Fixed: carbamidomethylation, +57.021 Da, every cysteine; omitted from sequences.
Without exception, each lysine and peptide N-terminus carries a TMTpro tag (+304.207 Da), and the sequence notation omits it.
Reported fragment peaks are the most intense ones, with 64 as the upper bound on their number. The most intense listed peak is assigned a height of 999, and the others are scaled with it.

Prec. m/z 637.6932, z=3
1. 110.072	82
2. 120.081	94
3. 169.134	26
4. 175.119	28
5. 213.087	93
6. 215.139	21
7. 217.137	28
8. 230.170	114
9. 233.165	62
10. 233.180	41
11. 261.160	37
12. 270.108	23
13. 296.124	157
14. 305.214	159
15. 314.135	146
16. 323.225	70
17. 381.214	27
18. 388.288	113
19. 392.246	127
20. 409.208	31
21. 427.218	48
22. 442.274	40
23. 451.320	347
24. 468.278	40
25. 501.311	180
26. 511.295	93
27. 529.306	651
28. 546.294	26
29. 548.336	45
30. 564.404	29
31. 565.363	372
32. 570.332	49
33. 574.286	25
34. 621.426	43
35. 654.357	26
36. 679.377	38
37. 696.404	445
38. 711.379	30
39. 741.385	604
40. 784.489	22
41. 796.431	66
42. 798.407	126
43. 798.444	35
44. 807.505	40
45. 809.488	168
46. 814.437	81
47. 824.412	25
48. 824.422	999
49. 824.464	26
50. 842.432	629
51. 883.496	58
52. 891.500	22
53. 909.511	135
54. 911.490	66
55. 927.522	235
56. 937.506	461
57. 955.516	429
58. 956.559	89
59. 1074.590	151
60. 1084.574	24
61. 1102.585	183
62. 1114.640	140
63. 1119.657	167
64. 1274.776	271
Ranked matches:
1) SHPDTLFIMNK, probability 99%
Mods: only the fixed ones
Molecular formula: C74[13C]14H141N17[15N]4O23S
Theoretical neutral mass: 1910.0581 Da
Mass error: -0.2 ppm
Share of listed intensity explained: 79%
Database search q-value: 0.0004
Neutral mass: 1910.058 Da
Annotation: Imm-H 110.072 | Imm-F 120.081 | internal PD 213.087 | internal TL 215.139 | internal LF-CO 233.165 | internal LF 261.160 | internal PDT-H2O 296.124 | intact tag 305.214 | internal PDT 314.135 | b1 392.246 | internal PDTL 427.218 | y1 451.320 | a2 501.311 | b2-H2O 511.295 | b2 529.306 | y2-NH3 548.336 | y2 565.363 | internal PDTLF 574.286 | y3-NH3 679.377 | y3 696.404 | b4 741.385 | y4 809.488 | a5 814.437 | b5-H2O 824.422 | b5 842.432 | a6 927.522 | b6-H2O 937.506 | b6 955.516 | y5 956.559 | a7 1074.590 | b7-H2O 1084.574 | b7 1102.585

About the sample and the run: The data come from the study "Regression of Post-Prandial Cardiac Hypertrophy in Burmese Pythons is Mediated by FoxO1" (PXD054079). Sample origin: Python bivittatus. The protease here was trypsin. Data were collected on Q Exactive HF-X. These are deconvoluted peaks, so an ion of higher charge, the precursor included, can appear at its 1+ m/z.